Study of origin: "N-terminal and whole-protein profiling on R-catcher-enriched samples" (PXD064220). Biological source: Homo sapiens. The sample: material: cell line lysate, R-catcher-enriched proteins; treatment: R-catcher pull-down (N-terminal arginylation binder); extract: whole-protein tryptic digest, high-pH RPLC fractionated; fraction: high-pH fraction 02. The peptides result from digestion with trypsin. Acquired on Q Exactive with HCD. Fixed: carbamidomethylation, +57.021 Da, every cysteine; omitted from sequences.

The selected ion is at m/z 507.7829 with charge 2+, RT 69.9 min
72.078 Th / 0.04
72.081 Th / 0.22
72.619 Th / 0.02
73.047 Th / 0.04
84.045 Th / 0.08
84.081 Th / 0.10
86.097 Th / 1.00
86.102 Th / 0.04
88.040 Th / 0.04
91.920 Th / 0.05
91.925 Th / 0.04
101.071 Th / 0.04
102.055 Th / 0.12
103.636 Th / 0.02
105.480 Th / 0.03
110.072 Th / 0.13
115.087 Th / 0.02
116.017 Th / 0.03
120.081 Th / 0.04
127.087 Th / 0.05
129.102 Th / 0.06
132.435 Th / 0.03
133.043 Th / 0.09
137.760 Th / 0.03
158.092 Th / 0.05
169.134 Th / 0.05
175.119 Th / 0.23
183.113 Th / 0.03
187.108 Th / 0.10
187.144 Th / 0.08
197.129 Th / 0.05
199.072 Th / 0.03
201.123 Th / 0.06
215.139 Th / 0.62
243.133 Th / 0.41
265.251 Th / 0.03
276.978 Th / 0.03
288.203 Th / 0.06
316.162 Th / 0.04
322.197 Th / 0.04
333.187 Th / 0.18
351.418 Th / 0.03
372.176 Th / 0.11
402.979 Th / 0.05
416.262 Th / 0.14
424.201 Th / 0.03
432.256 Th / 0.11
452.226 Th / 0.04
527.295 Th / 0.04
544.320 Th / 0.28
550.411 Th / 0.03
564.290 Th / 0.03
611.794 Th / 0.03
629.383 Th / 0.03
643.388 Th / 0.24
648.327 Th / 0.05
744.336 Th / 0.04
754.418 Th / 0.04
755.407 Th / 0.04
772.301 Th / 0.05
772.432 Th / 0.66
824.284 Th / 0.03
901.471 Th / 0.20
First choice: LEEVQQLR [very high, 99%]
Calculated monoisotopic mass: 1013.5506 Da; Precursor error: +0.7 ppm; Share of listed intensity explained: 69%; Cleavages seen: 7 of 7; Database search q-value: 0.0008; Protein: Centrosomal protein of 85 kDa (CEP85, Q6P2H3); Location: 730-737; Protein's organism: Homo sapiens; Order not shown by the fragments: none
Peaks accounted for:
86.10 immonium L/I
772.43 y6
215.14 a2
243.13 b2
544.32 y4
643.39 y5
175.12 y1
72.08 immonium V
901.47 y7
416.26 y3
102.06 immonium E
372.18 b3
84.05 immonium E-H2O
288.20 y2
158.09 y1-NH3
101.07 immonium Q
527.30 y4-NH3
754.42 y6-H2O
755.41 y6-NH3
322.20 y5²⁺